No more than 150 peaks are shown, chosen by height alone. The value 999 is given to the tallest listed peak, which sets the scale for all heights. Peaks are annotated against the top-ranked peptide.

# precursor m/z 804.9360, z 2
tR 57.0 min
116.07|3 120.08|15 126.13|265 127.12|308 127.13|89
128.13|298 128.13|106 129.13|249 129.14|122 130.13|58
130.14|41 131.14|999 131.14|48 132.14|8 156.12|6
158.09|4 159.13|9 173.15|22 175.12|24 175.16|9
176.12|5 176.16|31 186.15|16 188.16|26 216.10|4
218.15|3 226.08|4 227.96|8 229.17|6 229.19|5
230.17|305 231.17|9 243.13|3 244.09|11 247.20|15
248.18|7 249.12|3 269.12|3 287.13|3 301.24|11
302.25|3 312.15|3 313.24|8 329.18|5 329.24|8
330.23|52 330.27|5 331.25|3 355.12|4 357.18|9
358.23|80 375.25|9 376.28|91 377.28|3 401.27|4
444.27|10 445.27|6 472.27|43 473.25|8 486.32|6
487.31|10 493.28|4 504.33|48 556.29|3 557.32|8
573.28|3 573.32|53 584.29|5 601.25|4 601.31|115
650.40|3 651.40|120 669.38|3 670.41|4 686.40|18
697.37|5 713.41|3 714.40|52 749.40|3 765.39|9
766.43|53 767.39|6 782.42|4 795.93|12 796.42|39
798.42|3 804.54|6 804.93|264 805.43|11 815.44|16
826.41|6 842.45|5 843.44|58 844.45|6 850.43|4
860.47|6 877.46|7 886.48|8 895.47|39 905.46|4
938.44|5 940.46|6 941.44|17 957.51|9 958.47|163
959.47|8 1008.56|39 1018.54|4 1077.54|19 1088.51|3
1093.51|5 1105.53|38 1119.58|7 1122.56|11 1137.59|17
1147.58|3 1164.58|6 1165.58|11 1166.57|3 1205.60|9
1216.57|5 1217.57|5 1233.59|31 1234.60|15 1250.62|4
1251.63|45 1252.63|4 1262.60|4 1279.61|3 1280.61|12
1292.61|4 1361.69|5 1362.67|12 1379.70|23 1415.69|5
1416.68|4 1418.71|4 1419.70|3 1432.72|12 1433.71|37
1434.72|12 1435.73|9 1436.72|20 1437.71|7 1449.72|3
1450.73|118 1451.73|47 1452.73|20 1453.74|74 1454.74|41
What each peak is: 131.14 reporter; 127.12 reporter; 230.17 cleaved tag; 128.13 reporter; 126.13 reporter; 804.93 precursor 2+; 129.13 reporter; 958.47 b6; 129.14 reporter; 651.40 y3; 601.31 b3; 128.13 reporter; 376.28 y1; 127.13 reporter; 358.23 b1; 843.44 b5; 130.13 reporter; 766.43 y4; 573.32 a3; 714.40 b4; 330.23 a1; 131.14 reporter; 504.33 y2; 1251.63 y8; 472.27 b2; 130.14 reporter; 895.47 y5; 1008.56 y6; 796.42 precursor-NH3 2+; 1105.53 b7; 1233.59 b8; 1077.54 a7; 686.40 a4; 1137.59 y7; 941.44 b6-NH3; 815.44 a5; 1234.60 b8 iso1; 120.08 immonium F; 795.93 precursor-H2O 2+; 244.09 int. NE; 805.43 precursor 2+ iso1; 487.31 y2-NH3; 1205.60 a8; 357.18 int. NEL; 231.17 cleaved tag iso1; 959.47 b6 iso1; 132.14 reporter iso1; 1119.58 y7-H2O; 877.46 y5-H2O; 940.46 b6-H2O; 826.41 b5-NH3; 844.45 b5 iso1; 486.32 y2-H2O; 1216.57 b8-NH3; 584.29 b3-NH3; 697.37 b4-NH3; 1217.57 b8-NH3 iso1; 226.08 int. NE-H2O; 216.10 int. NE-CO; 1088.51 b7-NH3; 749.40 y4-NH3; 377.28 y1 iso1; 243.13 int. EL
ID: (+229.16)-QNELEDFQK(+229.16) [99%]
Modifications: a TMT 6/10/11-plex tag on the N-terminus and a TMT 6/10/11-plex tag on K9
Molecular formula: C65[13C]8H115N15[15N]2O23
Calculated monoisotopic mass: 1607.8561 Da
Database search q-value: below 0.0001
Protein: Restin homolog (CLIP-190, Q9VJE5)
Organism: Drosophila melanogaster
Order not shown by the fragments: none

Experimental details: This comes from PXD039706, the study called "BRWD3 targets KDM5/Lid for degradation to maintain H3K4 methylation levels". Sampled organism(s): Drosophila melanogaster. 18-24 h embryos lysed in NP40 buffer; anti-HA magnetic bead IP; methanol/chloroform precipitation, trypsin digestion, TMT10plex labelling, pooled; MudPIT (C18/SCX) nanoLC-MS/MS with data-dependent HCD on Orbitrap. The sample: material: embryos; time: 18-24 h after egg laying; extract: anti-HA immunoprecipitation; mixed conditions: BRWD3-HA IP and Oregon-R control IP, 3 replicates each. enzyme=trypsin. Acquired on Orbitrap Fusion with HCD.